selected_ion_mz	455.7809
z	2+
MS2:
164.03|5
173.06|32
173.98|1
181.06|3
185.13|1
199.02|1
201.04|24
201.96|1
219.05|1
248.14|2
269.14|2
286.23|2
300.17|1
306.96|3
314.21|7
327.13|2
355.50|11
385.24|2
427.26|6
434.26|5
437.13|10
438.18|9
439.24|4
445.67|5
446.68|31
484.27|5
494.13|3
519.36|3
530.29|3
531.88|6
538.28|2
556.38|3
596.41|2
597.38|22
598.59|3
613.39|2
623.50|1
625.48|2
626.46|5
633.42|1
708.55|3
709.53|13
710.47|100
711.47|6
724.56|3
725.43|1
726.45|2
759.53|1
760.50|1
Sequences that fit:
1) SIILEGFK(+4.03) (prob. 99%)
Modified residues: a SILAC label on K8
Precursor error: -0.1 ppm
Cleavages seen: 5 of 7
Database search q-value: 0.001
Species: Homo sapiens
Neutral mass: 909.547 Da
Order not shown by the fragments: S1-I2, F7-K8
Fragment matches:
173.06: a2
201.04: b2
314.21: b3
427.26: b4
446.68: parent-H2O++
484.27: y4
556.38: b5
597.38: y5
613.39: b6
710.47: y6
711.47: y6 iso1

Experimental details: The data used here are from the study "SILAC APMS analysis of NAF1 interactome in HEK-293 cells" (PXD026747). Origin (species): Homo sapiens. The sample: strain: Flp-In T-REx 293; material: cells; time: 3 h induction. Enzyme used for proteolysis: trypsin. Instrument | LTQ Orbitrap Elite. Fragment masses are of low resolution, good to about 0.5 m/z.